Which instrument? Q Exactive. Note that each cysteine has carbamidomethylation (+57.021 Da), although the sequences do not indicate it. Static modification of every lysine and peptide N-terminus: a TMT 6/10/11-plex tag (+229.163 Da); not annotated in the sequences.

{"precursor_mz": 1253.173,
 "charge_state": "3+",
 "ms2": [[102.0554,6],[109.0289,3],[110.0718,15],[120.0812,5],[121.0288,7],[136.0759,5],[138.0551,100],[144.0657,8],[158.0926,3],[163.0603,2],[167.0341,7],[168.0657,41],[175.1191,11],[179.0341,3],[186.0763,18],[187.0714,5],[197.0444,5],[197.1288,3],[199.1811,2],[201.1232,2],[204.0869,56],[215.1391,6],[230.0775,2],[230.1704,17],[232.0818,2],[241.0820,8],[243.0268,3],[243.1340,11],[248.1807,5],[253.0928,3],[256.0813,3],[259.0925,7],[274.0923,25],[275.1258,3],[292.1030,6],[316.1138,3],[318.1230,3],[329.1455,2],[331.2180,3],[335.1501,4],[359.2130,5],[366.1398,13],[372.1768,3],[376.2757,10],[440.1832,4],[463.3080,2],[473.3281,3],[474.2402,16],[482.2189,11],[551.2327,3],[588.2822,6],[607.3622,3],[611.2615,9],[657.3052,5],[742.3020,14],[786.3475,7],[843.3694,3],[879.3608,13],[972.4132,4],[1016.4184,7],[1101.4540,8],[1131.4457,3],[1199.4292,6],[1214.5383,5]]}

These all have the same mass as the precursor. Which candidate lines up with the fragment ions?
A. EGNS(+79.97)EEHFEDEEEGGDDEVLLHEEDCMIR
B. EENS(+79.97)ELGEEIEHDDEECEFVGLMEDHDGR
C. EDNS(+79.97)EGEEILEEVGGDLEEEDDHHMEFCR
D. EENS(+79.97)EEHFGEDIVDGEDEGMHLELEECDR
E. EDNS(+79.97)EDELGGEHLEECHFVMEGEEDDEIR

Answer: C
A count of matched b and y ions gives 3 for A, 3 for B, 13 for C, 2 for D and 4 for E.

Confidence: 99%
Explained peaks:
imm E	102.06
imm H	110.07
imm F	120.08
y1-17	158.09
y1	175.12
internal-GGD	230.08
cleaved tag	230.17
internal-EGE	316.11
y2-17	318.12
internal-VGGD	329.15
a1	331.22
y2	335.15
b1	359.21
internal-EEI	372.18
y6^2+	440.18
b2	474.24
y3	482.22
b3	588.28
y4	611.26
b4-98	657.31
y5	742.30
b5-98	786.35
b6-98	843.37
y6	879.36
b7-98	972.41
y7	1016.42
b8-98	1101.45
y8	1131.45
b8	1199.43
b9-98	1214.54